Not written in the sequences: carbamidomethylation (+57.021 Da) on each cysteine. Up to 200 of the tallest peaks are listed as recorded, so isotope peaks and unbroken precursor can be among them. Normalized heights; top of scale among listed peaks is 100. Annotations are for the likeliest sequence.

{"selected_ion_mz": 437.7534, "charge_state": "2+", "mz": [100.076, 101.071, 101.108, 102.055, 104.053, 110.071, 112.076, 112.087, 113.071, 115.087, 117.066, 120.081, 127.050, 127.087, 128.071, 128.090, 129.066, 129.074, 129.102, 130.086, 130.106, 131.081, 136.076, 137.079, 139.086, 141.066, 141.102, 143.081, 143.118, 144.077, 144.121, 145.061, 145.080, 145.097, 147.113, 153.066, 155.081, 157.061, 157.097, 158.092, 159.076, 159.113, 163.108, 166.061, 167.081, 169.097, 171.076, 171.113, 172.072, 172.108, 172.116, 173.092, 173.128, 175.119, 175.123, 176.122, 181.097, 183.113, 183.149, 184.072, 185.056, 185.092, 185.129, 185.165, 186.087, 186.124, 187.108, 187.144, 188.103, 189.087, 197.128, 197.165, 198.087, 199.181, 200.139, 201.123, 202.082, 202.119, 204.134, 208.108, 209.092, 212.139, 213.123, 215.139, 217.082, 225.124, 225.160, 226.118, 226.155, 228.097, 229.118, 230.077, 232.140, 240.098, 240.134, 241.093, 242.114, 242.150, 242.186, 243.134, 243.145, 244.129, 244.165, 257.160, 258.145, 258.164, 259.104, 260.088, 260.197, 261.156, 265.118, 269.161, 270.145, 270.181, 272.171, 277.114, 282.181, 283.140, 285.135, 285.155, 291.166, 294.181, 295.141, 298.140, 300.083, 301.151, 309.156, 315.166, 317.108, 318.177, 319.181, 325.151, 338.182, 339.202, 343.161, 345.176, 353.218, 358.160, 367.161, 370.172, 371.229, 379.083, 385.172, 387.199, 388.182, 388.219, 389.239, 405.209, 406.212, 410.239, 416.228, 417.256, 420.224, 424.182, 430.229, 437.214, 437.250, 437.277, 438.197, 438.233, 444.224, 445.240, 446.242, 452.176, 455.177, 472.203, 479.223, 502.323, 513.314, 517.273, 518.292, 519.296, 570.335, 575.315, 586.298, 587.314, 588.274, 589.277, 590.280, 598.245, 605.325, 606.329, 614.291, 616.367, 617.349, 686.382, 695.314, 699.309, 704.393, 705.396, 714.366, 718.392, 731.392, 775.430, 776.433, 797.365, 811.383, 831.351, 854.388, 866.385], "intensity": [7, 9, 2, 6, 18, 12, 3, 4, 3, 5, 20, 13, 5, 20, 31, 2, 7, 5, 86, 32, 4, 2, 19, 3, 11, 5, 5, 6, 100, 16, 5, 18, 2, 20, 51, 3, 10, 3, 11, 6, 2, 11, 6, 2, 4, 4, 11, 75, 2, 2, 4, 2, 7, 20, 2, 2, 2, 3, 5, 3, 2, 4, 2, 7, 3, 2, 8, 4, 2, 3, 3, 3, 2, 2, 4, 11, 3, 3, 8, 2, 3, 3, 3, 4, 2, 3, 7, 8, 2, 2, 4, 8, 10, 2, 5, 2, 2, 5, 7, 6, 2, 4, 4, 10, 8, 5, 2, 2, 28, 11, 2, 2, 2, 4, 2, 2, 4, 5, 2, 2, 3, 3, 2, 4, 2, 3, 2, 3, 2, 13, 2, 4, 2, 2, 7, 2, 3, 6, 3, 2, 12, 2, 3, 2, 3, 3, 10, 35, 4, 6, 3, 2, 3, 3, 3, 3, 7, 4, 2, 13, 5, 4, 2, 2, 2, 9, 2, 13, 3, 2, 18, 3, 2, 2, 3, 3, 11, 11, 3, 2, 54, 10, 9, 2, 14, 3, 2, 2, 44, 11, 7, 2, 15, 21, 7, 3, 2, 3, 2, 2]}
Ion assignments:
- y1+, 147.113
- y2+, 261.156
- y3+, 318.177
- y4+, 405.209
- y5+, 518.292
- y6+, 605.325
- y7+, 704.393
- y8+, 775.430
- y8++, 388.219
- b2+, 171.113
- b3+, 270.181
- y1-H2O+, 129.102
- y1-NH3+, 130.086
- y2-H2O+, 243.145
- y2-NH3+, 244.129
- y3-NH3+, 301.151
- y4-H2O+, 387.199
- y4-NH3+, 388.182
- y6-H2O+, 587.314
- y7-H2O+, 686.382
- b4-H2O+, 339.202
- a2+, 143.118
- a3+, 242.186
- AVS-H2O internal, 240.134
- SGN-H2O internal, 241.093
- AVS internal, 258.145
- SGN internal, 259.104
- SISG internal, 345.176
- AVSI internal, 371.229
- imm(K), 101.108
- y1-H2O+ 13C, 130.106
- a2+ 13C, 144.121
- b2+ 13C, 172.116
- y3+ 13C, 319.181
- y4+ 13C, 406.212
- y5+ 13C, 519.296
- y6+ 13C, 606.329
- y7+ 13C, 705.396
- y8+ 13C, 776.433
Plausible peptides:
- VAVSISGNK	confident
Molecular formula: C37H67N11O13 | Theoretical neutral mass: 873.4920 Da | Share of listed intensity explained: 43% | Cleavages seen: 8 of 8 | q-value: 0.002 | Protein's organism: Mus musculus | Neutral mass: 873.492 Da

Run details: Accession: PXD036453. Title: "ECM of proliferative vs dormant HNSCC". The study's record names Homo sapiens and Mus musculus. Conditions of this sample: strain: HEp3; material: tumor xenograft; health: head and neck squamous cell carcinoma; tumor state: proliferative; extract: decellularized ECM-enriched insoluble fraction. Protease for the digest: trypsin. Measured on LTQ Orbitrap Velos.